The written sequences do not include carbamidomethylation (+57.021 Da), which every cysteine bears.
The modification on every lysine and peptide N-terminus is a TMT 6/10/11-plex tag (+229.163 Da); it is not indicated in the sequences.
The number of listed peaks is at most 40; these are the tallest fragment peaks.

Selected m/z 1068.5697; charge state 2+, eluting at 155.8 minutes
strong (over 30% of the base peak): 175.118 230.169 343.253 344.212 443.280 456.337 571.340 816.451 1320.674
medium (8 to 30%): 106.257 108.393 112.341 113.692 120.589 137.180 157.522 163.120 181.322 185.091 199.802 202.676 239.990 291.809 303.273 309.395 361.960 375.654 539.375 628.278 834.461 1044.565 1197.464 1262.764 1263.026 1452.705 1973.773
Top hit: NVQICSIFEIATELNR
Match probability: 90%
Mods: only the fixed ones; Molecular formula: C90[13C]4H155N24[15N]O29S; Monoisotopic mass: 2135.1248 Da; Explained intensity: 42%; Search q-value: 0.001; Protein match: Dihydrolipoamide acetyltransferase component of pyruvate dehydrogenase complex (DBT, A0ABI7YYP4); Neutral mass: 2135.125 Da; Order not fixed by the main ion series: C5-I7, F8-E9, I10-N15
Annotation:
175.118	y1
230.169	cleaved tag
344.212	b1
443.280	b2
571.340	b3
816.451	y7
1044.565	b7
1320.674	b9
1452.705	y12

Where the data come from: Species: Felis catus. Sample details: material: kidney cortex. Digest: trypsin. Mass spectrometer: Orbitrap Fusion Lumos.